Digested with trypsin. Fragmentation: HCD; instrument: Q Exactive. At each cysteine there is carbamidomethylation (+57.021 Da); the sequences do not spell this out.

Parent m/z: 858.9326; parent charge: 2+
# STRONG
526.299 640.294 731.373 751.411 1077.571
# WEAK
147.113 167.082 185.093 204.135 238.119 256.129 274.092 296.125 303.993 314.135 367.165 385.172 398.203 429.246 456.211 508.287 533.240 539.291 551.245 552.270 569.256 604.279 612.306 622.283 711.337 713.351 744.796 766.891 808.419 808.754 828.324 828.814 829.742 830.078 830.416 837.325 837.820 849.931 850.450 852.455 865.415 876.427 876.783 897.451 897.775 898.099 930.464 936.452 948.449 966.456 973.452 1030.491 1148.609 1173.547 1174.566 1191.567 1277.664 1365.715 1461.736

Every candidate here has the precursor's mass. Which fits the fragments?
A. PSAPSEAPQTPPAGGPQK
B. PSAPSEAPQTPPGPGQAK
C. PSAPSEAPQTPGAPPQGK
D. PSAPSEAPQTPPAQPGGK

C fits best.

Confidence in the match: 0.99
Peak identities: 147.113 = y1 | 167.082 = b2-H2O | 185.093 = b2 | 204.135 = y2 | 238.119 = b3-H2O | 256.129 = b3 | 296.125 = internal PSE-H2O | 314.135 = internal PSE | 385.172 = internal APSE | 398.203 = internal APQT | 429.246 = y4 | 526.299 = y5 | 539.291 = y11²⁺ | 551.245 = b6-H2O | 569.256 = b6 | 622.283 = b7-H2O | 640.294 = b7 | 731.373 = y15²⁺ | 751.411 = y8 | 766.891 = y16²⁺ | 849.931 = precursor-H2O²⁺ | 852.455 = y9 | 865.415 = b9 | 948.449 = b10-H2O | 966.456 = b10 | 1077.571 = y11 | 1148.609 = y12 | 1173.547 = b13-H2O | 1191.567 = b13 | 1461.736 = y15